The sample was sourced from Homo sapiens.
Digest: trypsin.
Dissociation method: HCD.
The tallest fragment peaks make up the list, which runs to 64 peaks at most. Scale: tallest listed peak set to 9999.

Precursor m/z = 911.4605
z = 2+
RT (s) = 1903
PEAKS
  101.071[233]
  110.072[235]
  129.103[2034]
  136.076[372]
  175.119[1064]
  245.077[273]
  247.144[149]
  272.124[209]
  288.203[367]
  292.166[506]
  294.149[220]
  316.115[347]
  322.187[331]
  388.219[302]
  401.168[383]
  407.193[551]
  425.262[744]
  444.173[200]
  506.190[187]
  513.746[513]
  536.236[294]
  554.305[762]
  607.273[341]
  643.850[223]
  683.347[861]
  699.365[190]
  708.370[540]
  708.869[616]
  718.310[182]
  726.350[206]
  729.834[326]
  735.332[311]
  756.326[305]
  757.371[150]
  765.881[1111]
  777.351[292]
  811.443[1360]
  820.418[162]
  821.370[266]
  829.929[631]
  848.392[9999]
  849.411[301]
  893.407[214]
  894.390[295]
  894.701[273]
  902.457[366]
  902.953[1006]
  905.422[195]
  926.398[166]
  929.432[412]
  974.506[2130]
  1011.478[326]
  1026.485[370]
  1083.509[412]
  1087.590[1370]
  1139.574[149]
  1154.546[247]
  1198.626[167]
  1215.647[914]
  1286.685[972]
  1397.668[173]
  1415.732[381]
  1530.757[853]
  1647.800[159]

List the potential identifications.
YKDEAQLYKEEHLR
Confidence in the match: 99%
Close rivals: none

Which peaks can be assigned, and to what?
175.119 → y1
288.203 → y2
425.262 → y3
554.305 → y4
683.347 → y5
811.443 → y6
974.506 → y7
1087.590 → y8
1215.647 → y9
1286.685 → y10
643.850 → y10²⁺
1415.732 → y11
708.370 → y11²⁺
1530.757 → y12
765.881 → y12²⁺
829.929 → y13²⁺
292.166 → b2
407.193 → b3
536.236 → b4
607.273 → b5
735.332 → b6
1011.478 → b8
1139.574 → b9
1397.668 → b11
1647.800 → b13
1198.626 → y9-NH3
699.365 → y11-H2O²⁺
757.371 → y12-NH3²⁺
718.310 → b6-NH3
902.457 → parent-H2O²⁺
902.953 → parent-NH3²⁺
245.077 → int. DE
316.115 → int. DEA
444.173 → int. DEAQ
101.071 → immonium Q
110.072 → immonium H
136.076 → immonium Y
708.869 → y11²⁺+i

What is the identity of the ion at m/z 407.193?
m/z 407.193, ion b3, the first 3 residues (YKD), charge 1+.

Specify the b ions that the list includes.
b2, b3, b4, b5, b6, b8, b9, b11 and b13.

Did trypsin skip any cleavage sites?
Count: 2. Location: after K2 and K9.

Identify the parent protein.
Exocyst complex component 3 (EXOC3, O60645), residues 465 to 478.